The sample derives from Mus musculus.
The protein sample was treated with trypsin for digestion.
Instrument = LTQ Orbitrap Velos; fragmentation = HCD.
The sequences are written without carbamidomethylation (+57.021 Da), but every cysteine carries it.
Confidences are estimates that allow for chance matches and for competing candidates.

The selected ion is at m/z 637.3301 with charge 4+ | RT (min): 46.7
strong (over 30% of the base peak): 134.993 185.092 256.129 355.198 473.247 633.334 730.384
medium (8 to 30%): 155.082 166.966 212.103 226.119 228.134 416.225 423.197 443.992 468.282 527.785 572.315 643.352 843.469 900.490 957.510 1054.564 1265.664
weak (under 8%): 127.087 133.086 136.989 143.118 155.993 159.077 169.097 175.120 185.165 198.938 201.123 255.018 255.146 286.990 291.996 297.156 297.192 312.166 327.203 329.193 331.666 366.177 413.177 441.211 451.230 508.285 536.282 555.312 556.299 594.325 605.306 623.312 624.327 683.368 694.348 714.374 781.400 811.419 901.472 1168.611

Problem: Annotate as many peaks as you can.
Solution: int(PG-CO) 127.087, int(PG) 155.082, int(AS) 159.077, int(PA) 169.097, y_1 175.120, b_2 185.092, int(LS) 201.123, int(PGG) 212.103, int(PAG) 226.119, a_3 228.134, y_2-NH3 255.146, b_3 256.129, int(PAGA) 297.156, y_3-NH3 312.166, a_4 327.203, y_3 329.193, b_4 355.198, int(PGGPG) 366.177, y_4 416.225, int(PGGPGG) 423.197, int(PAGAPG) 451.230, b_5 468.282, y_5 473.247, y_12²⁺ 527.785, b_6 555.312, y_13²⁺ 556.299, y_6 572.315, b_7-H2O 594.325, y_15-H2O²⁺ 624.327, y_15²⁺ 633.334, y_7 643.352, b_8 683.368, y_8 730.384, y_19²⁺ 781.400, y_9 843.469, y_10 900.490, y_11 957.510, y_12 1054.564, y_14 1168.611, y_15 1265.664

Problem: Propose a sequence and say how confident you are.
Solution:
* (+42.01)-AAAVLSGASAGSPAGAPGGPGGLSAVGSGPR (near certain)

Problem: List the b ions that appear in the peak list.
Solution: b2, b3, b4, b5, b6 and b8.